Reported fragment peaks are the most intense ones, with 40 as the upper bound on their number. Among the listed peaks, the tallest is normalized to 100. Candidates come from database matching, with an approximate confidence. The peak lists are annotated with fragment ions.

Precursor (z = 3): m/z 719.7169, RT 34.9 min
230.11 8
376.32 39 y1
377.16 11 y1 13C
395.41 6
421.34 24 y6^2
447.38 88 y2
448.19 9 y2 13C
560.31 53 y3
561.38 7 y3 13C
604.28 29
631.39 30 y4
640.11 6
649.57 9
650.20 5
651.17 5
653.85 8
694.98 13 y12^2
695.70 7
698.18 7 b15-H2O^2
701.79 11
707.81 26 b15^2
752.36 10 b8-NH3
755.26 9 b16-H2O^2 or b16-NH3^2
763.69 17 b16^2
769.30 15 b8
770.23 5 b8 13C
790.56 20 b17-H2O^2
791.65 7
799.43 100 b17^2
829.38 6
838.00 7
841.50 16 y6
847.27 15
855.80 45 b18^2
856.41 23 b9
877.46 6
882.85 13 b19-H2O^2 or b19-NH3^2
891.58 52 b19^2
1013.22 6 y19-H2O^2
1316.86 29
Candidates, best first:
* NGASPNEVSSNGTTPLAIAK(tmt) [0.90]
Molecular formula: C88[13C]4H154N25[15N]O33 | Mass error: +0.6 ppm | Cleavages seen: 8 of 19 | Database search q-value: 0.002 | Observed mass: 2156.129 Da

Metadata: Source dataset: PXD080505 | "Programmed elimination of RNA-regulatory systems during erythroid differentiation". Species listed for the study: Homo sapiens and Mus musculus. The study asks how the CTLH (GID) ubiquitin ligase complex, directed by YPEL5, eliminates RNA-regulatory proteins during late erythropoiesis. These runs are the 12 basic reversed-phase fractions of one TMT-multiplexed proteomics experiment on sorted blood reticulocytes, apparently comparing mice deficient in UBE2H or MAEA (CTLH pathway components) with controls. Sample details: material: sorted blood reticulocytes; method: TMT multiplexed, SPS-MS3 with FAIMS; fraction: BPRP fraction 11. Peptides were produced with trypsin as the protease. Dissociation method: CID. Expect fragment mass errors of up to 0.5 m/z.